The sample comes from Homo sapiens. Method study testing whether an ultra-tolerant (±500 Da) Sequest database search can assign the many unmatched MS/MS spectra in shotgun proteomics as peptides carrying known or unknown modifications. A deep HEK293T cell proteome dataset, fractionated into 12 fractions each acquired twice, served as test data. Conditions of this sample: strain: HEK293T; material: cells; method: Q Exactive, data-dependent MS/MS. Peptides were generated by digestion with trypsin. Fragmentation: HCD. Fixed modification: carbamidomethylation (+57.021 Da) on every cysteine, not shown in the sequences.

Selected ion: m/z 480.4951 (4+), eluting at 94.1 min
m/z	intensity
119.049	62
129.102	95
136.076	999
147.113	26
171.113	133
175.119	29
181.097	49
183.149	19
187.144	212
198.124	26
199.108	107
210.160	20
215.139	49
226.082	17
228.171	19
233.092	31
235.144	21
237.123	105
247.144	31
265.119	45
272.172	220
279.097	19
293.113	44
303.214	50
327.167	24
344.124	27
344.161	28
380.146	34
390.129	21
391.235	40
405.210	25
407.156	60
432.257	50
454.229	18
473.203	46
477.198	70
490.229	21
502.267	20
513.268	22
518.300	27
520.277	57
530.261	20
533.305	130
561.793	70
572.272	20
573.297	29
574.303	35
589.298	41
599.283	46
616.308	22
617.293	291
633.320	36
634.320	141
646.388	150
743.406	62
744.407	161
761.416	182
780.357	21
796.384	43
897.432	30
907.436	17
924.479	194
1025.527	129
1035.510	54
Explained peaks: 147.113 is y1+; 303.214 is y2+; 432.257 is y3+; 533.305 is y4+; 646.388 is y5+; 761.416 is y6+; 924.479 is y7+; 1025.527 is y8+; 513.268 is y8++; 561.793 is y9++; 228.171 is b2+; 391.235 is b3+; 520.277 is b4+; 634.320 is b5+; 129.102 is y1-H2O+; 743.406 is y6-H2O+; 454.229 is y7-NH3++; 210.160 is b2-H2O+; 502.267 is b4-H2O+; 616.308 is b5-H2O+; 617.293 is b5-NH3+; 780.357 is b6-NH3+; 171.113 is int. PT-CO; 181.097 is int. PT-H2O; 187.144 is int. LT-CO; 199.108 is int. PT; 215.139 is int. LT; 237.123 is int. TY-CO; 265.119 is int. TY; 279.097 is int. YD; 293.113 is int. YE; 380.146 is int. TYD; 407.156 is int. YEN; 477.198 is int. PTYD; 136.076 is imm(Y)
Match: KVYENYPTYDLTERK
Confidence in the match: 99%
Formula: C87H131N21O28
Calculated mass: 1917.9472 Da
Mass error: +2.1 ppm
Matched intensity: 76%
Protein match: Protein DEK (DEK, P35659)
Measured neutral mass: 1917.951 Da